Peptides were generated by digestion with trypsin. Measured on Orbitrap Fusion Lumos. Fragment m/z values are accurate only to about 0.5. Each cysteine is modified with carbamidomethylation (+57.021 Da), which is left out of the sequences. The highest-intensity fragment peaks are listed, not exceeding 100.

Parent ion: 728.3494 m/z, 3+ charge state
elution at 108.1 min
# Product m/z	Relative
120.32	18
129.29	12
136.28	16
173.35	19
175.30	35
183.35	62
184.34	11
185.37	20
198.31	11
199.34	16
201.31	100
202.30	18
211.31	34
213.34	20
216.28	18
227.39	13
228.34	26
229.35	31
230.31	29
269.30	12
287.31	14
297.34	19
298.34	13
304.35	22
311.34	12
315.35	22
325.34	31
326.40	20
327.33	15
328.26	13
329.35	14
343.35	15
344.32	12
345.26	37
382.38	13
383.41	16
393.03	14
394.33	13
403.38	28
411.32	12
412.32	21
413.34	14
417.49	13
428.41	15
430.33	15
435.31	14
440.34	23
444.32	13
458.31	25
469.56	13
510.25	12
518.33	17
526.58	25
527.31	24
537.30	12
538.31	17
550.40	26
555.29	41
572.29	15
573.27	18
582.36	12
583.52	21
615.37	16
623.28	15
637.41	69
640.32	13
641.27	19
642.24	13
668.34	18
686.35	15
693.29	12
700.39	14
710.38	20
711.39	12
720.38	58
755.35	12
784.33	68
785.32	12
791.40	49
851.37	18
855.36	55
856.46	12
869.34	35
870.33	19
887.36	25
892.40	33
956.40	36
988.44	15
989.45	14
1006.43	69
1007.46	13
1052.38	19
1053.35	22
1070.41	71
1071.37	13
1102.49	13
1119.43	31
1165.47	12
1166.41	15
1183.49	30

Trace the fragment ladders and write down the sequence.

A precursor at m/z 728.3494 with charge 3+ means a neutral mass of 2182.026 Da.

Series: y; read from: C-terminus; start: water plus a proton (19.018):
y1 175.30: +156.28 = R
y2 304.35: +129.05 = E
y3 403.38: +99.03 = V
y4 550.40: +147.02 = F
y5 637.41: +87.01 = S
y6 784.33: +146.92 = a mass that would fit F, or M(+15.99)
y7 855.36: +71.03 = A
y8 956.40: +101.04 = T
y9 1070.41: +114.01 = N
y10 1183.49: +113.08 = L/I
Whole peptide (MH+) minus the last y ion: 999.54 = a gap of unknown composition

The b series is read from the N-terminus and starts from a proton (1.007):
b ion 458.31: +457.30 = a gap of unknown composition
b ion 573.27: +114.96 = D
b ion 686.35: +113.08 = L/I
b ion 887.36: +201.01 = a mass that would fit N + S

Between the cleavages of b 887.36 and y 1183.49, by the precursor mass: 113.19 = L/I

What the steps support is {457.30}DL{201.01}LLNTA{146.92}SFVER; they leave the rest open. L stands for leucine or isoleucine, which have the same mass.

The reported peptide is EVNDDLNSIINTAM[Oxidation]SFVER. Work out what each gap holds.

Gap 457.30 -> EVND (457.181)
Gap 201.01 -> NS (201.075)
Gap 146.92 -> M[Oxidation] (147.035)
Peptide mass: 2182.021 Da (calculated).

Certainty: near certain, 99%
Assignments:
y1 175.30
a2 201.31
y2 304.35
y3 403.38
y7^2 428.41
b4 458.31
y4 550.40
b5-H2O 555.29
b5 573.27
y5 637.41
b6-H2O 668.34
b6 686.35
b13^2 700.39
y6 784.33
y6 isotope 785.32
y7 855.36
y7 isotope 856.46
b8-H2O 869.34
b8-H2O isotope 870.33
b8 887.36
y8 956.40
y9 1070.41
y9 isotope 1071.37
y10 1183.49